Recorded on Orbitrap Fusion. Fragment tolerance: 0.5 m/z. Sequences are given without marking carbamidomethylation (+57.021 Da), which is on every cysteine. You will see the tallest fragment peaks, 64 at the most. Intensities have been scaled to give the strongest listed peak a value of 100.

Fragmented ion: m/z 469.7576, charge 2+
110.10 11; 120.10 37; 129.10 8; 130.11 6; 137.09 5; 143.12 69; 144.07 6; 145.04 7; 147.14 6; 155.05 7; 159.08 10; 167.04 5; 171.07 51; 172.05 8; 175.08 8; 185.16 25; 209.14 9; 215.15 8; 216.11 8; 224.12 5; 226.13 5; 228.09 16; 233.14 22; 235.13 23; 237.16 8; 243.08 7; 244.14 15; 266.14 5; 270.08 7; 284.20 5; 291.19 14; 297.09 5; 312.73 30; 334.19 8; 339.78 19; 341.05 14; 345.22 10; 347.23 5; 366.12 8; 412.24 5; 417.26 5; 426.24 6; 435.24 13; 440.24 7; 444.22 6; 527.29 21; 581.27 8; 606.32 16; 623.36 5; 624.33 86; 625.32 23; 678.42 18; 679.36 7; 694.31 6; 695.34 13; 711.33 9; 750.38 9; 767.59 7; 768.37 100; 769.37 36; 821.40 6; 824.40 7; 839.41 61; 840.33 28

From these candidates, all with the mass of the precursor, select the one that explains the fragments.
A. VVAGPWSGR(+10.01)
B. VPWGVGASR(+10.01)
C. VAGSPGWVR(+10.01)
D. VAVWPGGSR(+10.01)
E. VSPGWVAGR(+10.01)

Selected: C, VAGSPGWVR(+10.01). Matching the b and y ions to the spectrum gives 3 for A, 3 for B, 11 for C, 5 for D and 7 for E.

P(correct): 0.99
Peak annotations: y1 +R(+10.01) = 185.16, y2 +V = 284.20, y4 +GW = 527.29, y5 +P = 624.33, y5^2+ = 312.73, y6 +S = 711.33, y7 +G = 768.37, y8 +A = 839.41, b2 +VA = 171.07, b3 +G = 228.09, b5 +SP = 412.24, y1-H2O = 167.04, y2-H2O = 266.14, y5-H2O = 606.32, y6-NH3 = 694.31, y7-H2O = 750.38, y8-H2O = 821.40, b4-H2O = 297.09, a2 = 143.12, imm(W) = 159.08, y5 isotope = 625.32, y7 isotope = 769.37, y8 isotope = 840.33